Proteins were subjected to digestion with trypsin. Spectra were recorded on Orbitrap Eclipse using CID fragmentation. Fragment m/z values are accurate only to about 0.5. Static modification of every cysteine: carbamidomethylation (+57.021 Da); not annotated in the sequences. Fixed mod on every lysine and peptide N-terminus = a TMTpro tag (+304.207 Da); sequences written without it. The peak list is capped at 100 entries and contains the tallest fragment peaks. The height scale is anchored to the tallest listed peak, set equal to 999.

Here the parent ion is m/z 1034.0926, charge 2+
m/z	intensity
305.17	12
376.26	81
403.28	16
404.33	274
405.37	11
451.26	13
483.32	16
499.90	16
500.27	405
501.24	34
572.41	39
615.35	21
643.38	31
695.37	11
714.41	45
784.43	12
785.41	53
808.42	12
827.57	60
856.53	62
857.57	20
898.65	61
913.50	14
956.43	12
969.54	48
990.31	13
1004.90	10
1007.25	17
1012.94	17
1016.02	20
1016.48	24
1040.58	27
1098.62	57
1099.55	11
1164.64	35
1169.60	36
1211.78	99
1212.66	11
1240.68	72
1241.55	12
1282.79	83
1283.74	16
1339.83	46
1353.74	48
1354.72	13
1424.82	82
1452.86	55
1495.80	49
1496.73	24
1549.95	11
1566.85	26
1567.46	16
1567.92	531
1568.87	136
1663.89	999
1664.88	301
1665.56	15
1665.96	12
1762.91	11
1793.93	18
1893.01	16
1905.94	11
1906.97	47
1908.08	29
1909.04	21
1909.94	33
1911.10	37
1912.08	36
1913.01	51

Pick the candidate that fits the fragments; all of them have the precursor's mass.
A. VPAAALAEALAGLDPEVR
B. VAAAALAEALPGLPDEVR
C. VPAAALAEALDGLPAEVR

A, which is VPAAALAEALAGLDPEVR. Series b and y, matched ions: 28 for A, 12 for B and 24 for C.

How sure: 0.99
Annotated peaks:
* 376.26 = a1+
* 403.28 = y3+
* 404.33 = b1+
* 405.37 = b1+ M+1
* 500.27 = y4+
* 572.41 = b3+
* 615.35 = y5+
* 643.38 = b4+
* 714.41 = b5+
* 785.41 = y7+
* 827.57 = b6+
* 856.53 = y8+
* 857.57 = y8+ M+1
* 898.65 = b7+
* 969.54 = y9+
* 1040.58 = y10+
* 1098.62 = b9+
* 1099.55 = b9+ M+1
* 1169.60 = y11+
* 1211.78 = b10+
* 1212.66 = b10+ M+1
* 1240.68 = y12+
* 1241.55 = y12+ M+1
* 1282.79 = b11+
* 1283.74 = b11+ M+1
* 1339.83 = b12+
* 1353.74 = y13+
* 1354.72 = y13+ M+1
* 1424.82 = y14+
* 1452.86 = b13+
* 1495.80 = y15+
* 1496.73 = y15+ M+1
* 1566.85 = y16+
* 1567.92 = b14+
* 1568.87 = b14+ M+1
* 1663.89 = y17+